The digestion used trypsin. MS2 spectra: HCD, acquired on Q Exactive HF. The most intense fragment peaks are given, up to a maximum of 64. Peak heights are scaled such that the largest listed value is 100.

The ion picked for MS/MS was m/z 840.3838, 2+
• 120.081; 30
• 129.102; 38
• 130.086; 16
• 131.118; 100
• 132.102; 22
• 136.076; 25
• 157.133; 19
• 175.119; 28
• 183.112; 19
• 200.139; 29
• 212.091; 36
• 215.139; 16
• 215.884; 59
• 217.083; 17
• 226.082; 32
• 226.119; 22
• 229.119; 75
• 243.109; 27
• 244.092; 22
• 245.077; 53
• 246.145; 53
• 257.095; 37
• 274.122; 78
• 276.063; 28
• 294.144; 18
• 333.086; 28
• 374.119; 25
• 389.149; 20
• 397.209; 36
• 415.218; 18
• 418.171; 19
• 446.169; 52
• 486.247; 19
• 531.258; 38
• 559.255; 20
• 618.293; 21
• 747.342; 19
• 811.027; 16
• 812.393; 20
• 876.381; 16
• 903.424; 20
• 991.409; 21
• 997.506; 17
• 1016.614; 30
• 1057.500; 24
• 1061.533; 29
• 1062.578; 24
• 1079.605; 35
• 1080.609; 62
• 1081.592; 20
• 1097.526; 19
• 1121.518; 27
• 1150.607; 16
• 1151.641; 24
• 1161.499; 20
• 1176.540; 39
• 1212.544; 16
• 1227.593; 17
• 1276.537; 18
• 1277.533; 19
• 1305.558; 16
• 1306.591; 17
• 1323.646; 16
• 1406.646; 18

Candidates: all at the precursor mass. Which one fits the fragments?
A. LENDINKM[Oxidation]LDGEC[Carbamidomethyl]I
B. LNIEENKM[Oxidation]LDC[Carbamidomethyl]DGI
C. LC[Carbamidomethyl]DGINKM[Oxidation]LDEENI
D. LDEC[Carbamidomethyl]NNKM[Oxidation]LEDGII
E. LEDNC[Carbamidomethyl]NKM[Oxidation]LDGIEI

C, that is, LC[Carbamidomethyl]DGINKM[Oxidation]LDEENI. Matched b and y ions: 1 for A, 1 for B, 10 for C, 2 for D and 1 for E.

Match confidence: high, 99%
Assigned peaks:
- y1, 132.102
- y2, 246.145
- y9, 1121.518
- y12, 1406.646
- b2, 274.122
- b3, 389.149
- b4, 446.169
- b5, 559.255
- b9++, 531.258
- b10, 1176.540
- y2-NH3, 229.119
- int C[Carbamidomethyl]DG, 333.086
- int DEE, 374.119